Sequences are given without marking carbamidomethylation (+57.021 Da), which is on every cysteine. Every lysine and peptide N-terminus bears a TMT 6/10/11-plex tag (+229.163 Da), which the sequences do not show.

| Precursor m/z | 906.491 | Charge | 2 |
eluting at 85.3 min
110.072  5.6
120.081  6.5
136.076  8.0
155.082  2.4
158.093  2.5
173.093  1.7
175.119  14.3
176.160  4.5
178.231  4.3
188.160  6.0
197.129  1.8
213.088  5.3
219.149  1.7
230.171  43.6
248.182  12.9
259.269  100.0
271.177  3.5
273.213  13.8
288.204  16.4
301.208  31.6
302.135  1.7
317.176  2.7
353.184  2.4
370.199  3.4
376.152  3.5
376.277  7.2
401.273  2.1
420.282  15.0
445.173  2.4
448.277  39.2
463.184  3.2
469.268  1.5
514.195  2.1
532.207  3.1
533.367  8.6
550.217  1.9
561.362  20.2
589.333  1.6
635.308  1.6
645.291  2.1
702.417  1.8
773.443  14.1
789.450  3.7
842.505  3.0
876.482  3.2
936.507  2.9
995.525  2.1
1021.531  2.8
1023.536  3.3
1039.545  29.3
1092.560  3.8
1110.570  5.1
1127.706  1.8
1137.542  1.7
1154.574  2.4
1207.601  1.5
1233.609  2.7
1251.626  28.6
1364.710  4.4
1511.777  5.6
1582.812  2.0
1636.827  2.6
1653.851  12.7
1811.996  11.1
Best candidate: AFLPDYSSITAEIR
Conf.: 0.99
Chemical formula: C80[13C]4H131N18[15N]O25
Monoisotopic mass: 1810.9668 Da
Matched intensity: 64%
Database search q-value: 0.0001
Source protein: L-glutamine--4-(methylsulfanyl)-2-oxobutanoate aminotransferase (mtnE, O31665)
Location: 152-165
Species: Bacillus subtilis
Measured neutral mass: 1810.967 Da
Order not shown by the fragments: T10-E12
Peak annotations: immonium F = 120.081 | immonium Y = 136.076 | internal-TA-H2O = 155.082 | y1-NH3 = 158.093 | internal-TA = 173.093 | y1 = 175.119 | internal-PD = 213.088 | tag ion = 230.171 | y2-NH3 = 271.177 | a1 = 273.213 | y2 = 288.204 | b1 = 301.208 | internal-TAE = 302.135 | internal-PDY = 376.152 | a2 = 420.282 | b2 = 448.277 | internal-PDYS = 463.184 | a3 = 533.367 | internal-PDYSS = 550.217 | b3 = 561.362 | y5 = 589.333 | y6 = 702.417 | b5 = 773.443 | y7 = 789.450 | y8 = 876.482 | b6 = 936.507 | y9-H2O = 1021.531 | b7 = 1023.536 | y9 = 1039.545 | b8-H2O = 1092.560 | b8 = 1110.570 | y10-NH3 = 1137.542 | y10 = 1154.574 | y11-H2O = 1233.609 | y11 = 1251.626 | y12 = 1364.710 | y13 = 1511.777

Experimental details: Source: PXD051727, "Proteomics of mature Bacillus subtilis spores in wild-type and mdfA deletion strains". Biological source: Bacillus subtilis PY79. Recorded for this sample: strain: PY79; material: mature spores; extract: high pH reversed-phase peptide fraction; fraction: 5. The sample was digested using trypsin. Instrument of acquisition: Orbitrap Fusion.